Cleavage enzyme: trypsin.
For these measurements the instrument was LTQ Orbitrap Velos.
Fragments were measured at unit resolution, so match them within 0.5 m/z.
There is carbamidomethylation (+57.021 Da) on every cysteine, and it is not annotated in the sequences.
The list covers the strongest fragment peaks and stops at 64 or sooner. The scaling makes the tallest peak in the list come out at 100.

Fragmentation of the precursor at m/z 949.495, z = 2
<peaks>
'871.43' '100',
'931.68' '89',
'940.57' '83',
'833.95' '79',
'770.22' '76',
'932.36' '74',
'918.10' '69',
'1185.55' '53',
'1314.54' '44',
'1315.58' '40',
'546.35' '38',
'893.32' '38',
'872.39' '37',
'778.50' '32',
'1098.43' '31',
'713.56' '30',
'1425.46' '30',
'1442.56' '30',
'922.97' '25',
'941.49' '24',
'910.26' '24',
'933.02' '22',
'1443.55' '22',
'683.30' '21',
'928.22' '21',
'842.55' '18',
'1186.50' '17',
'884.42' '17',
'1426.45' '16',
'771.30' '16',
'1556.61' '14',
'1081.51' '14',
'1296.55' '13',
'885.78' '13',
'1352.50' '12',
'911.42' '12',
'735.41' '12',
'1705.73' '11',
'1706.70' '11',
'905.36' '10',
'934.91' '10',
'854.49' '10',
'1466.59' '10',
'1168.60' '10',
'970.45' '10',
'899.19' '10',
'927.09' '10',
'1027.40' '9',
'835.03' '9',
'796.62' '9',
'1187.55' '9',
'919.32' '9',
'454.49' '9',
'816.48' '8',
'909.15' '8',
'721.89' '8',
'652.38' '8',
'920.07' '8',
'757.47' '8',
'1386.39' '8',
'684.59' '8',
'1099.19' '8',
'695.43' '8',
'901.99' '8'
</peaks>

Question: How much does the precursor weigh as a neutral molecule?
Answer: 1896.975 Da, found by subtracting 1.00728 from the m/z and multiplying the difference by 2.

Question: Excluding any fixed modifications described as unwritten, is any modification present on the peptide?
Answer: None to report.

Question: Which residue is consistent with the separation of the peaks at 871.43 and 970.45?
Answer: A difference of 99.02 is observed; it matches valine (V), residue mass 99.07.

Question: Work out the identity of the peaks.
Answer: 546.35 y4+, 683.30 y5+, 770.22 y6+, 871.43 y7+, 970.45 y8+, 1098.43 y9+, 1185.55 y10+, 1314.54 y11+, 1442.56 y12+, 721.89 y12++, 778.50 y13++, 842.55 y14++, 893.32 y15++, 713.56 b6+, 928.22 b8+, 1027.40 b9+, 1352.50 b12+, 1466.59 b13+, 1081.51 y9-NH3+, 1168.60 y10-NH3+, 1296.55 y11-H2O+, 695.43 b6-H2O+, 910.26 b8-H2O+, 1705.73 b15-H2O+, 940.57 precursor-H2O++, 771.30 y6+ M+1, 872.39 y7+ M+1, 1186.50 y10+ M+1, 1315.58 y11+ M+1, 1443.55 y12+ M+1, 1706.70 b15-H2O+ M+1

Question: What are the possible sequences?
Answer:
- LTQIQESQVTSHNKER: 99%

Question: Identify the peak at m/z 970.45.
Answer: The peak at m/z 970.45 is the ion y8+, which here means the last 8 residues (VTSHNKER), charge 1+.

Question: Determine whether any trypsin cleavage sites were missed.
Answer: 1; cleavage was missed after K14.

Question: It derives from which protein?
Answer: RNA polymerase-associated protein RTF1 homolog (RTF1, Q92541), residues 252 to 267.

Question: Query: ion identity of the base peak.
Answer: m/z: 871.43 | Ion: y7+ | Description: the last 7 residues (TSHNKER), charge 1+